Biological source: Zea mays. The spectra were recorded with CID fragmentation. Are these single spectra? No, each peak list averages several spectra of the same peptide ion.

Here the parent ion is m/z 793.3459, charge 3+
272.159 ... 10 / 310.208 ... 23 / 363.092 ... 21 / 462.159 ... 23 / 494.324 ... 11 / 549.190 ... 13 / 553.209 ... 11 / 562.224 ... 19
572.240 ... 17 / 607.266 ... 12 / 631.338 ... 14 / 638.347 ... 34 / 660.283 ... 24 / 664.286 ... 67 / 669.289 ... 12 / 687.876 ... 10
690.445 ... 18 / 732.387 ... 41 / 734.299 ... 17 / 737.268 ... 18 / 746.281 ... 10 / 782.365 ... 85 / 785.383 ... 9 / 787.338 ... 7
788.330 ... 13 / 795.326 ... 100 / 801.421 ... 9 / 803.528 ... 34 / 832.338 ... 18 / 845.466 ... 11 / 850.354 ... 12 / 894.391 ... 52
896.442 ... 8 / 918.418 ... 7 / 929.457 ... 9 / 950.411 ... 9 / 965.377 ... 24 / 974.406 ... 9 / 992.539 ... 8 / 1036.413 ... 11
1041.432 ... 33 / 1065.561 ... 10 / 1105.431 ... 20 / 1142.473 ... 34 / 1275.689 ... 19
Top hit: C(cam)SDVSSTIDASLTM(ox)VMGDDMVK
Match confidence: 99%
Mods: carbamidomethylation on C1 and oxidation on M14 | Elemental formula: C94H160N24O39S4 | Monoisotopic mass: 2377.0157 Da | Explained intensity: 50%
Peak identities: int(ASL) at 272.159 | b3 at 363.092 | b4 at 462.159 | b5 at 549.190 | y5 at 607.266 | y6 at 664.286 | b7 at 737.268 | prec-H2O+++ at 787.338 | y7 at 795.326 | b8-H2O at 832.338 | b8 at 850.354 | y8 at 894.391 | y18-NH3++ at 950.411 | b9 at 965.377 | b10 at 1036.413 | y9 at 1041.432 | b11-H2O at 1105.431 | y10 at 1142.473